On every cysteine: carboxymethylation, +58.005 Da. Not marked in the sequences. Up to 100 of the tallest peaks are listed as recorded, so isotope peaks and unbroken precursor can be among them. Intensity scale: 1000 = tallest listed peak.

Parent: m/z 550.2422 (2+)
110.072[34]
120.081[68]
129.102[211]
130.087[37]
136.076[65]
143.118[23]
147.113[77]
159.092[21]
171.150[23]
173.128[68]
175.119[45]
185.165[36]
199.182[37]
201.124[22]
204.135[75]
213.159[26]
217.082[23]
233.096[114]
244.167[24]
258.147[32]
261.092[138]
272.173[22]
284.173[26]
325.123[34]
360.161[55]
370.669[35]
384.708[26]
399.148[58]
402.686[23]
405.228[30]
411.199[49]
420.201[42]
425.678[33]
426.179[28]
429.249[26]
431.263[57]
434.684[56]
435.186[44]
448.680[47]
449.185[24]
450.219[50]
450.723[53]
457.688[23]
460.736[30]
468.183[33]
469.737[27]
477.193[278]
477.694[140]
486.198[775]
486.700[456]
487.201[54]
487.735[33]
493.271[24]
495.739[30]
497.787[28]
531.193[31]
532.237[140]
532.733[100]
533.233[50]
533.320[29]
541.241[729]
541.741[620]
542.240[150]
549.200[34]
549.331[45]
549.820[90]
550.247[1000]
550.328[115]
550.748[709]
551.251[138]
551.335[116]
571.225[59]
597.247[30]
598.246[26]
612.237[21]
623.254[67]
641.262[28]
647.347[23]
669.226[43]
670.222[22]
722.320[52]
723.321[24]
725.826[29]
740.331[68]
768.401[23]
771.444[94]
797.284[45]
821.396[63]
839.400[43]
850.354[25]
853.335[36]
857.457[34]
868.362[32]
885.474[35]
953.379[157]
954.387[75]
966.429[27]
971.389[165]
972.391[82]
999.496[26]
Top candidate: CVVVGDGAVGK + a calcium ion in place of two protons (+37.947 Da) (site open)
Conf.: probable, 90%
Peak annotations: 129.102 y1-H2O, 130.087 y1-NH3, 147.113 y1, 204.135 y2, 233.096 a2, 261.092 b2, 360.161 b3, 370.669 y8^2+, 411.199 y9-H2O^2+, 420.201 y9^2+, 431.263 y5, 460.736 y10-H2O^2+, 469.737 y10^2+, 541.241 precursor-H2O^2+, 541.741 precursor-H2O^2+ 13C, 542.240 precursor-H2O^2+ 13C2, 550.247 precursor^2+, 550.748 precursor^2+ 13C, 551.251 precursor^2+ 13C2, 623.254 y7-H2O, 641.262 y7, 669.226 b6, 722.320 y8-H2O, 723.321 y8-H2O 13C, 740.331 y8, 797.284 b8, 821.396 y9-H2O, 839.400 y9, 953.379 b10, 954.387 b10 13C

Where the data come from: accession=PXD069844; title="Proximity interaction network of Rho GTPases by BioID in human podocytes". Species: Homo sapiens. Recorded for this sample: material: immortalized podocytes, streptavidin pulldown; treatment: BioID bait Rac1; genotype: wild type. Protease: trypsin. Instrument used: Orbitrap Fusion.